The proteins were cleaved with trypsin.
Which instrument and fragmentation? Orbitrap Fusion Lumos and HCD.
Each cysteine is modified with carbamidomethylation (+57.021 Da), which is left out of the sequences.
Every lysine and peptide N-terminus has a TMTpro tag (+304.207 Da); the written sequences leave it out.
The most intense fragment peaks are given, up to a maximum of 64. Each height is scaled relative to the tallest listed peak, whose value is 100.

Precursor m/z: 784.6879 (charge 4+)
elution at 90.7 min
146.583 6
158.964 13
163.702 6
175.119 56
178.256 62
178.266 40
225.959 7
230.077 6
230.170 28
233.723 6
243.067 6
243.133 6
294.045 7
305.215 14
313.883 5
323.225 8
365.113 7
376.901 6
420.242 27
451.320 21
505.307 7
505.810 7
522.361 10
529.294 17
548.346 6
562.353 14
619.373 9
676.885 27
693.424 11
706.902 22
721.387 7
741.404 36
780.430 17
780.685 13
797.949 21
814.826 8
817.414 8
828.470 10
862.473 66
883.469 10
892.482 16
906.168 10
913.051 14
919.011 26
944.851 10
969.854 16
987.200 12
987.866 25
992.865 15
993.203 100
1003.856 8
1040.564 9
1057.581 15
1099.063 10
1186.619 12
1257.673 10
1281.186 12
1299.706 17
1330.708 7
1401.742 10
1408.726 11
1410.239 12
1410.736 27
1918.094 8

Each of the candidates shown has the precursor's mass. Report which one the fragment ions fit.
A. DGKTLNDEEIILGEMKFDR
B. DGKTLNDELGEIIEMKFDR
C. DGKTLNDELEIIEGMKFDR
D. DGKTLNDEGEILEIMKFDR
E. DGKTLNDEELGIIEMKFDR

C, that is, DGKTLNDELEIIEGMKFDR.

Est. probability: 99%
Ion assignments: 175.12 -> y1+, 230.08 -> int(ND), 243.13 -> int(EL), 305.22 -> tag ion, 420.24 -> b1+, 505.81 -> b4++, 529.29 -> y6++, 562.35 -> b5++, 619.37 -> b6++, 676.89 -> b7++, 706.90 -> y9++, 741.40 -> b8++, 780.43 -> precursor-NH3++++, 780.69 -> precursor-NH3++++ isotope, 797.95 -> b9++, 862.47 -> b10++, 883.47 -> y12-H2O++, 892.48 -> y12++, 906.17 -> y18+++, 919.01 -> b11++, 987.87 -> b18+++, 1040.56 -> y6-NH3+, 1057.58 -> y6+, 1186.62 -> y7+, 1299.71 -> y8+